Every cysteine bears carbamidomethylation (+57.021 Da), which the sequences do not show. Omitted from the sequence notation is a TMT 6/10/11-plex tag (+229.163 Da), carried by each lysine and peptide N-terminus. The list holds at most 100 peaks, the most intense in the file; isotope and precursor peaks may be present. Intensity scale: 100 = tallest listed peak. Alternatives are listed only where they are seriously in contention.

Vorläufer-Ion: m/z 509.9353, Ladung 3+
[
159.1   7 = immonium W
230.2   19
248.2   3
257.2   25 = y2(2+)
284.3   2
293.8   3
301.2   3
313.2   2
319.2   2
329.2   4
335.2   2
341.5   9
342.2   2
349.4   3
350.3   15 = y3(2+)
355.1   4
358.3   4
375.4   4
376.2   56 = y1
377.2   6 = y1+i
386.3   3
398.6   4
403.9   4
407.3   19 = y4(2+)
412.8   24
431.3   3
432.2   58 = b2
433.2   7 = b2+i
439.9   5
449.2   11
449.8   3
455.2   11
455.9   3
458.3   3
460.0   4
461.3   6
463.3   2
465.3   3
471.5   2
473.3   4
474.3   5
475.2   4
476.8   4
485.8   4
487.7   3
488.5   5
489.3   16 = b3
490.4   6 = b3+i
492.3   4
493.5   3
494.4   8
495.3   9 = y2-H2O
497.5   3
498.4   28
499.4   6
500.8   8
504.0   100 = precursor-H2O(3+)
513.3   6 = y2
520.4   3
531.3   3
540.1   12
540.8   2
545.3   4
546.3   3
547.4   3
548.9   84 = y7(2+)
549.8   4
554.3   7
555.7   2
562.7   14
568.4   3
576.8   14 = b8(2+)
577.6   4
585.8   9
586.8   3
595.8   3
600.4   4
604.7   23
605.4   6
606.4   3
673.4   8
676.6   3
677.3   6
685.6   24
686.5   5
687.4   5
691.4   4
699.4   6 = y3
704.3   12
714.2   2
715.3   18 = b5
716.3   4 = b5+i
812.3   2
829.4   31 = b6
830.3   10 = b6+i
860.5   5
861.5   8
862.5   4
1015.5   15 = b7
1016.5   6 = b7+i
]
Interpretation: SN(deam)GPENWHK
Est. probability: 98%
Mods: deamidation on N2; Formula: C62[13C]8H104N16[15N]2O20; Precursor error: -2.8 ppm; Matched intensity: 54%; Backbone bonds with an ion: 6 of 8; Neutral mass: 1526.784 Da; Residues whose order the peaks leave open: S1-N2, P4-E5

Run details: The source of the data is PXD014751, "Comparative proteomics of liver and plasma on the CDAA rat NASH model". Sample organism: Rattus norvegicus. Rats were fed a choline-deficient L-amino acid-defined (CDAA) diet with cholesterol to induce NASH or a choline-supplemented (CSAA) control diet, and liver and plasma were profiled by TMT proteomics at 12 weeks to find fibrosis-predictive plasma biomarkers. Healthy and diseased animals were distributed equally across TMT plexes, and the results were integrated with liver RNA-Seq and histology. Recorded for this sample: strain: Han Wistar (RjHan:WI); time: 12 weeks on diet; diet: CDAA and CSAA animals mixed in one TMT plex. enzyme=trypsin. Run on Orbitrap Fusion Lumos, fragmented with CID. Expect fragment mass errors of up to 0.5 m/z.